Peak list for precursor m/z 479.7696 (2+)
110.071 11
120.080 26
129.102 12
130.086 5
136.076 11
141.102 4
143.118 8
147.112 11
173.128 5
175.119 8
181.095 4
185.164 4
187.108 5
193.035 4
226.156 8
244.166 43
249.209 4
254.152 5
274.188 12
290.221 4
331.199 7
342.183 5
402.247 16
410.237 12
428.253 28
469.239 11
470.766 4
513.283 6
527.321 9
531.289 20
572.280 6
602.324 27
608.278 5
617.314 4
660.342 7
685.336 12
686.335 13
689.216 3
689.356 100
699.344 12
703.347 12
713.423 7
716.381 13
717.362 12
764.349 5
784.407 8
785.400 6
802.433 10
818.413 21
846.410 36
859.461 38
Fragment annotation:
175.119,y1 +R
402.247,y4 +GLG
531.289,y5 +E
602.324,y6 +A
689.356,y7 +S
802.433,y8 +I
859.461,y9 +G
428.253,b5
784.407,b9
513.283,y5-H2O
785.400,y8-NH3
410.237,b5-H2O
129.102,a2
470.766,prec-H2O²⁺
Putative peptide: VGISAEGLGR (99%)
Modified residues: none | Calculated mass: 957.5243 Da | Precursor error: +0.3 ppm | Share of listed intensity explained: 44% | Source protein: Synaptotagmin-6 (Syt6, Q62746) | Location: 468-477 | Organism: Rattus norvegicus | Residues whose order the peaks leave open: G7-G9

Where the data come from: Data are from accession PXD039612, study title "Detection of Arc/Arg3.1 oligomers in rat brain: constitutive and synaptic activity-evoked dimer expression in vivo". The sample is from Rattus norvegicus. Protease: trypsin. For these measurements the instrument was Orbitrap Exploris 480 and fragmentation was done by HCD.